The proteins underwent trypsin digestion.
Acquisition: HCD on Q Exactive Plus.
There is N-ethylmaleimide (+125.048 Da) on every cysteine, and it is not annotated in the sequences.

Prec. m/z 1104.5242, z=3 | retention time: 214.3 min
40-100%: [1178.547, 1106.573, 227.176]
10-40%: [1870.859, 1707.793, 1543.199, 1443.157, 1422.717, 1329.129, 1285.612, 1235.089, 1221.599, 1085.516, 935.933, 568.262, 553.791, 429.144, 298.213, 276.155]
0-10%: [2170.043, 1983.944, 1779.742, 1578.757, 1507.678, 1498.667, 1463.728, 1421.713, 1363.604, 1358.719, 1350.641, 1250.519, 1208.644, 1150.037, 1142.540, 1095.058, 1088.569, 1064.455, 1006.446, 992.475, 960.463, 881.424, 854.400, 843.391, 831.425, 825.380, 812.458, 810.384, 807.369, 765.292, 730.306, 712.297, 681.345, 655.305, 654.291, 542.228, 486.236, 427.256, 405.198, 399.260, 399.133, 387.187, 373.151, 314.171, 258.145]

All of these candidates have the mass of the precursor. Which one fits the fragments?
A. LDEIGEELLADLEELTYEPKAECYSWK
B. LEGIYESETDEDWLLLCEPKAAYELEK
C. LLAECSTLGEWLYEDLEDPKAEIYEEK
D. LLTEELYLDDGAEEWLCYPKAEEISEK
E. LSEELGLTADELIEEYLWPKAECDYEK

C
Match counts for b and y ions: 0 for A, 2 for B, 33 for C, 4 for D and 1 for E.

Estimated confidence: 99%
Explained peaks: b2 (227.176), y2-H2O (258.145), y2 (276.155), b3 (298.213), internal LAE (314.171), internal GEW (373.151), y3-H2O (387.187), a4 (399.260), y3 (405.198), b4 (427.256), internal AEC (429.144), internal LGEW (486.236), internal LAEC (542.228), y9(2+) (553.791), y4 (568.262), b5 (655.305), y5 (681.345), y6 (810.384), b7-H2O (825.380), b7 (843.391), y14(2+) (854.400), y7 (881.424), y15(2+) (935.933), y16(2+) (992.475), y17(2+) (1085.516), y9-H2O (1088.569), y9 (1106.573), b10 (1142.540), y18(2+) (1150.037), y19(2+) (1178.547), y10 (1221.599), y20(2+) (1235.089), y21(2+) (1285.612), y22(2+) (1329.129), y11 (1350.641), y23(2+) (1443.157), y12 (1463.728), y24-H2O(2+) (1498.667), y24(2+) (1507.678), y25(2+) (1543.199), y13 (1578.757), y14 (1707.793), y15 (1870.859), y16 (1983.944)